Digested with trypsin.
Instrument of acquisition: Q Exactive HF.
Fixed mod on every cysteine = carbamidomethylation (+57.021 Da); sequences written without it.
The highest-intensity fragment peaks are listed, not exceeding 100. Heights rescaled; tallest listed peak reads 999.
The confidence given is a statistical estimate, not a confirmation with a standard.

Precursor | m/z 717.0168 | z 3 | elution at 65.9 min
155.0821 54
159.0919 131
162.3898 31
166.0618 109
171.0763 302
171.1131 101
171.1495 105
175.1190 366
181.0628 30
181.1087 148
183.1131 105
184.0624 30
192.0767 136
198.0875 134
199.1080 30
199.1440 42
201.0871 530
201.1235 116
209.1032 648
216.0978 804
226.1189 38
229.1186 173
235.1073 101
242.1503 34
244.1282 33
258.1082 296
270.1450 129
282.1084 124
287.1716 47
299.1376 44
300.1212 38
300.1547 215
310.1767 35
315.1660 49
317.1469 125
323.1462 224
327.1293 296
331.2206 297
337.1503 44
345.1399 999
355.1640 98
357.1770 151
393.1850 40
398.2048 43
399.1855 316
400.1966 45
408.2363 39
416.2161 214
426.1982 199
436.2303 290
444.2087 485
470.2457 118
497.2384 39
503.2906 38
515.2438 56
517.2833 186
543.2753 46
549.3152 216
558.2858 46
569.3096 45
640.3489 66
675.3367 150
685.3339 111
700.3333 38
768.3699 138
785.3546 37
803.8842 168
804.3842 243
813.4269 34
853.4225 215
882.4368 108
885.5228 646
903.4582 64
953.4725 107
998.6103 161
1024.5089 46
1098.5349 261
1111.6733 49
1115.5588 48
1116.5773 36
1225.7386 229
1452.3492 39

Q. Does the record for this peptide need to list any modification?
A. No modifications to list.

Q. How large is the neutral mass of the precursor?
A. The expression (m/z − 1.00728) × 3 evaluates to 2148.029 Da.

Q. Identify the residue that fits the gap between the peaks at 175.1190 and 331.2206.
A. The spacing of 156.1016 matches arginine (R), whose residue mass is 156.1011.

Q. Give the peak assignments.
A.
| m/z | ion |
|---|---|
| 175.1190 | y1 +R |
| 331.2206 | y2 +R |
| 517.2833 | y4 +GE |
| 1115.5588 | y10 |
| 558.2858 | y10^2 |
| 675.3367 | y12^2 +FS |
| 768.3699 | y14^2 +AD |
| 803.8842 | y15^2 +A |
| 853.4225 | y16^2 +V |
| 216.0978 | b3 +SGA |
| 345.1399 | b4 +E |
| 444.2087 | b5 +V |
| 543.2753 | b6 +V |
| 700.3333 | y6-NH3 |
| 813.4269 | y7-NH3 |
| 1098.5349 | y10-NH3 |
| 198.0875 | b3-H2O |
| 327.1293 | b4-H2O |
| 426.1982 | b5-H2O |
| 317.1469 | a4 |
| 416.2161 | a5 |
| 242.1503 | internal VAA |
| 258.1082 | internal GAE |
| 300.1547 | internal AEV |
| 357.1770 | internal GAEV |
| 470.2457 | internal PGMLA |
| 804.3842 | y15^2 iso1 |

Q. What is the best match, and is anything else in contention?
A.
  SGAEVVAADFSPGMLAEGERR	99%
Further peaks fit a co-eluting peptide: VHYVADWQQAADYTASVAR, charge 3, m/z 717.68; its peaks: b3 400.1966, y5 503.2906, b6 685.3339, y8 882.4368, y9 953.4725, y10 1024.5089